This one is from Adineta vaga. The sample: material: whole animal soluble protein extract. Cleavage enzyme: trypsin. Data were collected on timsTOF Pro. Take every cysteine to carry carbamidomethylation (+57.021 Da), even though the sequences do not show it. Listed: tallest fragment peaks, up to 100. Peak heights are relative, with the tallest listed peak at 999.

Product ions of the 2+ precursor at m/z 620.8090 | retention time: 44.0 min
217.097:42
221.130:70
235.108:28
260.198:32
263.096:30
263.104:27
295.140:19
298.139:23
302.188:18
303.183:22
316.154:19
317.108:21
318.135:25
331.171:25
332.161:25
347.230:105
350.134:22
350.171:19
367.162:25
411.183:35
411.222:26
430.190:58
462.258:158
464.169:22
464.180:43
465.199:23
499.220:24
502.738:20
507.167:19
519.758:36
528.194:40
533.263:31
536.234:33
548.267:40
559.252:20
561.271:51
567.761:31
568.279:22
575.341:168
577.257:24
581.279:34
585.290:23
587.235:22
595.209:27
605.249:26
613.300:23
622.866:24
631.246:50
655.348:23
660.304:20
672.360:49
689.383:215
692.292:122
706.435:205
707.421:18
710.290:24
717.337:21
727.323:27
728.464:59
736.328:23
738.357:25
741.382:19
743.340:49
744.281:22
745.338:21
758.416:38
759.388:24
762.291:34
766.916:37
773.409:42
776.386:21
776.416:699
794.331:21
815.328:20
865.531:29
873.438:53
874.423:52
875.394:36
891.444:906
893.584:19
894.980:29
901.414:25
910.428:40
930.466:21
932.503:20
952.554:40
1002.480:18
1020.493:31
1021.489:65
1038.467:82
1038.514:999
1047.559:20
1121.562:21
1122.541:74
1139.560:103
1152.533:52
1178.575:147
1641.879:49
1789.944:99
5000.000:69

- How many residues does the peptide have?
  Length: 11 residues.

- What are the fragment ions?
  260.198 is y2 | 347.230 is y3 | 462.258 is y4 | 575.341 is y5 | 689.383 is y6 | 776.416 is y7 | 891.444 is y8 | 1038.514 is y9 | 519.758 is y9++ | 1139.560 is y10 | 350.171 is b3 | 465.199 is b4 | 672.360 is y6-NH3 | 759.388 is y7-NH3 | 873.438 is y8-H2O | 874.423 is y8-NH3 | 1020.493 is y9-H2O | 1021.489 is y9-NH3 | 1122.541 is y10-NH3 | 332.161 is b3-H2O | 235.108 is internal FD-CO | 263.104 is internal FD | 317.108 is internal DSN | 350.134 is internal FDS | 464.180 is internal FDSN

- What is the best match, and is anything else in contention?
  1. TTFDSNLDSLK (near certain, 99%)